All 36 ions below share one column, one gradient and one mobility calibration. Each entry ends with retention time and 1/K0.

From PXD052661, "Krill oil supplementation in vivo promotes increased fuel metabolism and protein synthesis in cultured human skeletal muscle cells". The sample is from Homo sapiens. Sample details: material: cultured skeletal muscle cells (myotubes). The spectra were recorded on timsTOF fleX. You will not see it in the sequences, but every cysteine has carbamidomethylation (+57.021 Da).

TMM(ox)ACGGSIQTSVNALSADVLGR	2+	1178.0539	43.1	1.153
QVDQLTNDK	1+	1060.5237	8.8	1.277
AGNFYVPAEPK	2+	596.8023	21.4	0.859
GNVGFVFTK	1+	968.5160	25.2	1.274
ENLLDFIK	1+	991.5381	42.4	1.274
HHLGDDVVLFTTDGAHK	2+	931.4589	21.9	1.093
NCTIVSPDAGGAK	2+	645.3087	13.2	0.855
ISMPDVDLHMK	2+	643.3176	29.0	0.900
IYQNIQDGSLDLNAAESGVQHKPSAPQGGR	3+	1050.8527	24.3	1.085
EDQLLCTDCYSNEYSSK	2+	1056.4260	24.2	1.077
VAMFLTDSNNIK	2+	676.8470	28.5	0.900
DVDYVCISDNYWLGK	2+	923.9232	43.0	1.028
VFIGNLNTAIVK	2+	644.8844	34.6	0.882
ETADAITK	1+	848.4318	8.0	1.217
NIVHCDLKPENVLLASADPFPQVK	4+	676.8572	38.9	0.879
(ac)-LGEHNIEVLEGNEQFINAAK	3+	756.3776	32.7	0.939
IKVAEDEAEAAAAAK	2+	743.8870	14.4	0.955
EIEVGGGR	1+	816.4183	9.3	1.150
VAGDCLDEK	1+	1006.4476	9.0	1.274
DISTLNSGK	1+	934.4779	11.6	1.273
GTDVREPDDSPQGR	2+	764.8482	8.1	0.907
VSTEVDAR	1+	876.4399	8.2	1.249
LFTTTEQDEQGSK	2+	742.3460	13.1	0.904
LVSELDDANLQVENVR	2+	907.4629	30.5	1.010
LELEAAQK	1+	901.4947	11.7	1.243
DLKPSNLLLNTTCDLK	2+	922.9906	34.9	1.066
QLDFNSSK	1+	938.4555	12.1	1.275
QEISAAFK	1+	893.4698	15.3	1.262
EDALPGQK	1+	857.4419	9.1	1.228
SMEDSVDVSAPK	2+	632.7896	17.5	0.872
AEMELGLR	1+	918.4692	21.4	1.273
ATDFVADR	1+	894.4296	12.0	1.250
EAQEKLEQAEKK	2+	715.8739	2.6	0.930
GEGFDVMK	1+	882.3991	18.6	1.207
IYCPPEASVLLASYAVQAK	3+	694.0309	44.5	0.906
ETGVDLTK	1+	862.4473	11.4	1.235